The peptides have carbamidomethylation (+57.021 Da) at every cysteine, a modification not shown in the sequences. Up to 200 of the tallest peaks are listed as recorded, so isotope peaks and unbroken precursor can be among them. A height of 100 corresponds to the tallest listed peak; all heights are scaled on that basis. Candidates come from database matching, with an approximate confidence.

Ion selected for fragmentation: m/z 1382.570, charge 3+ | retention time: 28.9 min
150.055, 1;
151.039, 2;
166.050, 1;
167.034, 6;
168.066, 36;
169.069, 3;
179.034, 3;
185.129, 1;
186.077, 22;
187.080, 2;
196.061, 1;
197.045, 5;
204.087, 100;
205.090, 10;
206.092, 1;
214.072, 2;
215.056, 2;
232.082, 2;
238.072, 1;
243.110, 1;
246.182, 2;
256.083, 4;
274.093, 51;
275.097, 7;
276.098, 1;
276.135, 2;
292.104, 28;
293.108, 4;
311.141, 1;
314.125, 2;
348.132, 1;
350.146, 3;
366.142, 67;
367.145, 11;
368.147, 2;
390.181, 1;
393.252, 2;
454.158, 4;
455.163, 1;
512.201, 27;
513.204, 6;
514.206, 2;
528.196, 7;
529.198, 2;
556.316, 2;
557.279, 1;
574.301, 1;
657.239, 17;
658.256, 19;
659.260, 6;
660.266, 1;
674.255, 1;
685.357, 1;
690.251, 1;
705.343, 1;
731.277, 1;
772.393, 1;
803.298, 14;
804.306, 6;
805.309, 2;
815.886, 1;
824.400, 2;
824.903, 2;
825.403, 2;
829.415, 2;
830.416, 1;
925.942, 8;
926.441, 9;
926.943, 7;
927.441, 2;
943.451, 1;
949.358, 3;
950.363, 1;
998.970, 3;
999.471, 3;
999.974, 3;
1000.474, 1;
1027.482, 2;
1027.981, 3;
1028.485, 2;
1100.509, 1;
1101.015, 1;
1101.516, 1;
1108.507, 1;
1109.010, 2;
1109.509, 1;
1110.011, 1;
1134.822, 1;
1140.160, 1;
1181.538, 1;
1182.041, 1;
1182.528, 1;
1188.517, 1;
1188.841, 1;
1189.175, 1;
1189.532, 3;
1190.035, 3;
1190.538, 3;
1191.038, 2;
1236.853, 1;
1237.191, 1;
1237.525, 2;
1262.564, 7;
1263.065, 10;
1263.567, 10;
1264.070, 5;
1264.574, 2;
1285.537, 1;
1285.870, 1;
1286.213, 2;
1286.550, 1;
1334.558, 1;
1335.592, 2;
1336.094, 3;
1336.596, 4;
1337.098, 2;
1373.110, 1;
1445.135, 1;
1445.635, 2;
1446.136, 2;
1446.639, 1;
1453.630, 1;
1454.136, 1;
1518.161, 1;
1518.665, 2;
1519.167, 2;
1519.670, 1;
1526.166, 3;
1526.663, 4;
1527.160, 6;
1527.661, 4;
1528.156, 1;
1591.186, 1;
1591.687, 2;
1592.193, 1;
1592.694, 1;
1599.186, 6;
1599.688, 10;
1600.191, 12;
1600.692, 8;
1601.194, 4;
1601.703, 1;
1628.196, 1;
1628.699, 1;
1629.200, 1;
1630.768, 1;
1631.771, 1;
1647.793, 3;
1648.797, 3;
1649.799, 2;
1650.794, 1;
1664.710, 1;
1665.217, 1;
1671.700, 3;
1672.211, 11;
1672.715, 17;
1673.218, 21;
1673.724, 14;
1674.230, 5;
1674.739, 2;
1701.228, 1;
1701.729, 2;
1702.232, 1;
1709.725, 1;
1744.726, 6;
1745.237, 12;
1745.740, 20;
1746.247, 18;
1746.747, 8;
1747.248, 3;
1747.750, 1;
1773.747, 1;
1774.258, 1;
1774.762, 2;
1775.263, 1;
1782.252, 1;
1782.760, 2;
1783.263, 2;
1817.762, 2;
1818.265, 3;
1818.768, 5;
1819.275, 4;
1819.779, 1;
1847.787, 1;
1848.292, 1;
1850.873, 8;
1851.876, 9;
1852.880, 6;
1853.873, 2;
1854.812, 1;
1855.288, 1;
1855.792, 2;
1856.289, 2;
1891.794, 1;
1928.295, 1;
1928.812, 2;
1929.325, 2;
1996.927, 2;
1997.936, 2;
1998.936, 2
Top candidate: LAFQNMNGSEYFVK carrying about 2497 Da of N-glycan of unsettled composition, taking the precursor as the M+1 isotope peak
Posterior probability: 90%
Measured neutral mass: 4144.688 Da
Ions assigned: 246.182 (y2 +VK); 393.252 (y3 +F); 556.316 (y4 +Y); 829.415 (y7 +GSE); 943.451 (y8 +N); 705.343 (b6); 168.066 (HexNAc-2H2O oxonium); 186.077 (HexNAc-H2O oxonium); 204.087 (HexNAc oxonium); 274.093 (NeuAc-H2O oxonium); 292.104 (NeuAc oxonium); 366.142 (HexHexNAc oxonium); 512.201 (HexHexNAcFuc oxonium); 528.196 (Hex2HexNAc oxonium); 657.239 (HexHexNAcNeuAc oxonium); 824.400 (Y0^2); 925.942 (Y1^2); 998.970 (Y1+Fuc^2); 1027.482 (Y2^2); 1100.509 (Y2+Fuc^2); 1108.507 (Y3^2); 1189.532 (Y4^2); 1647.793 (Y0); 1850.873 (Y1); 1996.927 (Y1+Fuc); 243.110 (internal QN); 276.135 (internal FQ); 311.141 (internal YF); 390.181 (internal FQN); 169.069 (HexNAc-2H2O oxonium+i); 187.080 (HexNAc-H2O oxonium+i); 205.090 (HexNAc oxonium+i); 206.092 (HexNAc oxonium+2i); 275.097 (NeuAc-H2O oxonium+i); 276.098 (NeuAc-H2O oxonium+2i); 293.108 (NeuAc oxonium+i); 367.145 (HexHexNAc oxonium+i); 368.147 (HexHexNAc oxonium+2i); 513.204 (HexHexNAcFuc oxonium+i); 514.206 (HexHexNAcFuc oxonium+2i); 529.198 (Hex2HexNAc oxonium+i); 824.903 (Y0^2+i); 825.403 (Y0^2+2i); 830.416 (y7+i); 926.441 (Y1^2+i); 926.943 (Y1^2+2i); 927.441 (Y1^2+3i); 999.471 (Y1+Fuc^2+i); 999.974 (Y1+Fuc^2+2i); 1000.474 (Y1+Fuc^2+3i); 1027.981 (Y2^2+i); 1028.485 (Y2^2+2i); 1101.015 (Y2+Fuc^2+i); 1101.516 (Y2+Fuc^2+2i); 1109.010 (Y3^2+i); 1109.509 (Y3^2+2i); 1110.011 (Y3^2+3i); 1190.035 (Y4^2+i); 1190.538 (Y4^2+2i); 1191.038 (Y4^2+3i); 1648.797 (Y0+i); 1649.799 (Y0+2i); 1650.794 (Y0+3i); 1851.876 (Y1+i); 1852.880 (Y1+2i); 1853.873 (Y1+3i); 1997.936 (Y1+Fuc+i); 1998.936 (Y1+Fuc+2i)

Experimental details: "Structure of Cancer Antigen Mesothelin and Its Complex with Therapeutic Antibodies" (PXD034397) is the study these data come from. The sample analysed here came from Homo sapiens. Sample conditions: material: A431/H9 cell-shed mesothelin, purified; strain: A431/H9 (MSLN-transfected A431); extract: affinity purified, trypsin digest. The proteins underwent trypsin digestion. MS instrument: Orbitrap Fusion.